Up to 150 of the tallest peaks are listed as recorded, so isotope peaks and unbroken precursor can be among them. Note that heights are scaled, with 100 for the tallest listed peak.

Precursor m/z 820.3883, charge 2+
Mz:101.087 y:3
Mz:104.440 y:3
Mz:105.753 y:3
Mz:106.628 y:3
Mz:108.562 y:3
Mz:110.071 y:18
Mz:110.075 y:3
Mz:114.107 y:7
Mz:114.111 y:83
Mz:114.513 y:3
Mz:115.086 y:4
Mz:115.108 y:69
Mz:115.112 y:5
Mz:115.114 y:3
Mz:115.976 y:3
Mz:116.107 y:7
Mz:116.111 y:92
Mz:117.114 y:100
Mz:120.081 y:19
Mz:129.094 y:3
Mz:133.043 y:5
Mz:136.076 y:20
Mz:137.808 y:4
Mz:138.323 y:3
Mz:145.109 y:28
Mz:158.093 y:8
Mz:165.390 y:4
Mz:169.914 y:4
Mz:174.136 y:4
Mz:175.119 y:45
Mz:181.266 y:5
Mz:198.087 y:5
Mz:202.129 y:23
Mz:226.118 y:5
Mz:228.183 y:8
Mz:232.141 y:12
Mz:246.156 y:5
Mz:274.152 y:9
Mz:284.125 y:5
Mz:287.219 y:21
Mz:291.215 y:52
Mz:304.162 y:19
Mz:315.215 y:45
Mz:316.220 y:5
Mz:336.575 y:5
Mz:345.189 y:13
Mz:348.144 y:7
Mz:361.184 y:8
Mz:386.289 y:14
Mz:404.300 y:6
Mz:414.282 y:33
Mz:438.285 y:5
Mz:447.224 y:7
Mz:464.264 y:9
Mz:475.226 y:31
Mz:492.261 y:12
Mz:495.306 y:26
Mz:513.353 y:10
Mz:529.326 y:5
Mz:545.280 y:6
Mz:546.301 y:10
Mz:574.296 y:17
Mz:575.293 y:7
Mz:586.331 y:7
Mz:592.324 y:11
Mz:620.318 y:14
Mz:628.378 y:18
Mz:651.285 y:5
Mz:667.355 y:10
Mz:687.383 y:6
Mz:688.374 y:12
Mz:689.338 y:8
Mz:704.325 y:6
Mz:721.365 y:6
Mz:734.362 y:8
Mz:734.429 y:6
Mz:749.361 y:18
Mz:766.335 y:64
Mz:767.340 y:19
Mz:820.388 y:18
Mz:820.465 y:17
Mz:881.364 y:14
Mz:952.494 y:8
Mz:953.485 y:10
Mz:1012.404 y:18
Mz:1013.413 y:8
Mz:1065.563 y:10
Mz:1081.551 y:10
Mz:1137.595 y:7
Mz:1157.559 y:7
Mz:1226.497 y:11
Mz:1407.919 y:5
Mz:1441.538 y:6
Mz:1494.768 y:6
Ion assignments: reporter ion 114.107, reporter ion 114.111, reporter ion 115.108, reporter ion 115.112, reporter ion 115.114, reporter ion 116.107, reporter ion 116.111, reporter ion 117.114, imm F 120.081, tag ion 145.109, y1-NH3 158.093, a1 174.136, y1 175.119, b1 202.129, a2 287.219, y2 304.162, b2 315.215, b2 isotope 316.220, a3 386.289, b3 414.282, b4 513.353, b5 628.378, y6 766.335, y6 isotope 767.340, parent(2+) 820.388, y7 881.364, y8 1012.404, y8 isotope 1013.413, y10 1226.497
Best match: [iTRAQ4plex]-GLVVDMN[Deamidated]GFEEER, 99%
Error: -3.7 ppm
Cleavages seen: 9 of 12
Source protein: Alanine--tRNA ligase, cytoplasmic (Aars1, Q8BGQ7)
Observed mass: 1638.762 Da
Residues whose order the peaks leave open: G8-E11

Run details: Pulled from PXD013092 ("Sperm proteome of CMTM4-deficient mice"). The origin of the sample is Mus musculus. Conditions of this sample: material: sperm; itraq mix: Cmtm4 knockout and wild type. The proteins were cleaved with trypsin. The data come from Q Exactive.